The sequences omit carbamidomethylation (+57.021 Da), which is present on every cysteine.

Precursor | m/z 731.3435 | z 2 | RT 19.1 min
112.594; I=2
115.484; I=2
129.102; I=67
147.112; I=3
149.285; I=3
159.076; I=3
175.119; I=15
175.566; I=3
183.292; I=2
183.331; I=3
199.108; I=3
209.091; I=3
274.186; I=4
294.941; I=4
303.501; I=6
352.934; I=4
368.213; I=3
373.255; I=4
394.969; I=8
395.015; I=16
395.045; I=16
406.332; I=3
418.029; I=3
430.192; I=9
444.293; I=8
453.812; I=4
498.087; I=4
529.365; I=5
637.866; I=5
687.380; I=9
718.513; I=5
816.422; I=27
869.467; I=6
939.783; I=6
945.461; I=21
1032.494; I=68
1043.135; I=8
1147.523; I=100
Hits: {"GEKDSEENEAVVR": "near certain, 99%"}
Chemical formula: C58H96N18O26
Calculated monoisotopic mass: 1460.6743 Da
Mass error: -1.3 ppm
Share of listed intensity explained: 58%
Source protein: Serine/threonine kinase (A0A3Q0KQ72)
Protein positions: 152-164
Measured neutral mass: 1460.672 Da
Order not fixed by the main ion series: G1-K3, N8-E9
Annotated peaks:
y1 175.12
y2 274.19
y3 373.26
y4 444.29
y6 687.38
y7 816.42
y8 945.46
y9 1032.49
y10 1147.52
b4 430.19
a2 159.08

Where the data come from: The sample was prepared from Schistosoma mansoni. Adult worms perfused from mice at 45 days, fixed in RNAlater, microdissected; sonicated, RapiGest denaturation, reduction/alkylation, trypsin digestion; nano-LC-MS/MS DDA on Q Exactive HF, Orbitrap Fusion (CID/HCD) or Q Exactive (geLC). Experimental condition: material: esophageal fragment; time: adult, 45 days after mouse infection. For digestion, trypsin was used.